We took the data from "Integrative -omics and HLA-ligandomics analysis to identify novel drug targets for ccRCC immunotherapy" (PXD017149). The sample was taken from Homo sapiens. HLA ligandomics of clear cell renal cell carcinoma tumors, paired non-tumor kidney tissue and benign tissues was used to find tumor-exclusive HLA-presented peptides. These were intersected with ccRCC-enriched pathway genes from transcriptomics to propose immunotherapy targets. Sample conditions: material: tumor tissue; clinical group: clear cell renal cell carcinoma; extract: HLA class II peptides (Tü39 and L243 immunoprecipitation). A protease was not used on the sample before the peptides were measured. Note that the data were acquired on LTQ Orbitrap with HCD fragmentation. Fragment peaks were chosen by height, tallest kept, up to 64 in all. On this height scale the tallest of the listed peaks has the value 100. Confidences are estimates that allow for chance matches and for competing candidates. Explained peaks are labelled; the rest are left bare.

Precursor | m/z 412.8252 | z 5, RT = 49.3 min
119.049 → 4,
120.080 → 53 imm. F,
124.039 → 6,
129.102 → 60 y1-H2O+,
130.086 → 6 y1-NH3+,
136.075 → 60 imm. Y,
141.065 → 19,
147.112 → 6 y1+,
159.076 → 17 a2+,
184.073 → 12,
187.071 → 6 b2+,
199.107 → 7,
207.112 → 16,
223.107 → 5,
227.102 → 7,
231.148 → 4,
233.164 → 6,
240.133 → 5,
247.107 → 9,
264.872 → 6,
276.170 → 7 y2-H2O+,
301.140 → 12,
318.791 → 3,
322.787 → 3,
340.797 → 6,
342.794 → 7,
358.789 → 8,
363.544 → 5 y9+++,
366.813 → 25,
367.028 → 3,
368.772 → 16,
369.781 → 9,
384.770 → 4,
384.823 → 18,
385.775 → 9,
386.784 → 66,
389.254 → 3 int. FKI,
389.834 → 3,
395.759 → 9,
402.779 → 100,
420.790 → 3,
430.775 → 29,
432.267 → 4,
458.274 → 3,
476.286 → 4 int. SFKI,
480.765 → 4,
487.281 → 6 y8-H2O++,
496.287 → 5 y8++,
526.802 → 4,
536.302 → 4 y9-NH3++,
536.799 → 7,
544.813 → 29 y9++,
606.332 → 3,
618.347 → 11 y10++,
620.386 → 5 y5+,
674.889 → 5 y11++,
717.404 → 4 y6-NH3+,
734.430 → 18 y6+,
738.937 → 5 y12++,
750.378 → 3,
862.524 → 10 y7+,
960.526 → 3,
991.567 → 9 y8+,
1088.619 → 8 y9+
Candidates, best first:
* GEYSFKIFPEKNIRGFK (0.99)
Mass error: +0.3 ppm; Explained intensity: 42%; From protein: Endoglin (ENG, P17813); Position in protein: 275-291; Species: Homo sapiens; Residues whose order the peaks leave open: G1-E2, Y3-F5, I13-F16